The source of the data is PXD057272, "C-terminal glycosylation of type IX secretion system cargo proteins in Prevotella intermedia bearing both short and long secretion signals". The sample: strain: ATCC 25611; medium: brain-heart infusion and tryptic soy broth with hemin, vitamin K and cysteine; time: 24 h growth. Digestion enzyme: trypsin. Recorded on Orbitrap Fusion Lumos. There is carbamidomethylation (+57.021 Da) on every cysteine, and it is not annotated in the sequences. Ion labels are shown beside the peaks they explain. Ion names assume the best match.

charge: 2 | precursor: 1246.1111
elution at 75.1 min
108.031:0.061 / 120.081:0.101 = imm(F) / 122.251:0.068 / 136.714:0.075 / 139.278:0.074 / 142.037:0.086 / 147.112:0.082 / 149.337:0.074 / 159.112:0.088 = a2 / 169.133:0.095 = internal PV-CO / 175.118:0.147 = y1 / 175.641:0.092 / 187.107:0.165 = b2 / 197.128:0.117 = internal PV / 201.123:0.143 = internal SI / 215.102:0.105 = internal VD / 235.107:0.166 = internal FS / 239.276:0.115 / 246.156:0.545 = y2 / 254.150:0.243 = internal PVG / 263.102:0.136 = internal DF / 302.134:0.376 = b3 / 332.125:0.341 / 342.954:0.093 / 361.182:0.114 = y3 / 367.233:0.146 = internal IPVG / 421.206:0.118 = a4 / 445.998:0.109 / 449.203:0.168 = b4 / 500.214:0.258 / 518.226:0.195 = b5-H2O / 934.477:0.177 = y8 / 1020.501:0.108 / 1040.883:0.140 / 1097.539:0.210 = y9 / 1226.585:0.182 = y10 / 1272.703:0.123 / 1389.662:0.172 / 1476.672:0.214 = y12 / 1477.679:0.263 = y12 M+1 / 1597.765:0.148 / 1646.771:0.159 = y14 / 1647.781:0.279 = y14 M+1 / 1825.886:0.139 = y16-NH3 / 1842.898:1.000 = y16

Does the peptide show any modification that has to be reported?
Modifications to report: none.

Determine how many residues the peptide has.
22 residues in total.

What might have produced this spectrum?
SVDFSIPVGLSYEYANFQLDAR
Estimated confidence: very strong

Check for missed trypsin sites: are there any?
Count: 0.

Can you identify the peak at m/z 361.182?
At m/z 361.182: y3, corresponding to the last 3 residues (DAR), charge 1+.

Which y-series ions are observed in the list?
y1, y2, y3, y8, y9, y10, y12, y14 and y16.

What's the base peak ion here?
The m/z 1842.898 peak is y16, meaning the last 16 residues (PVGLSYEYANFQLDAR), charge 1+.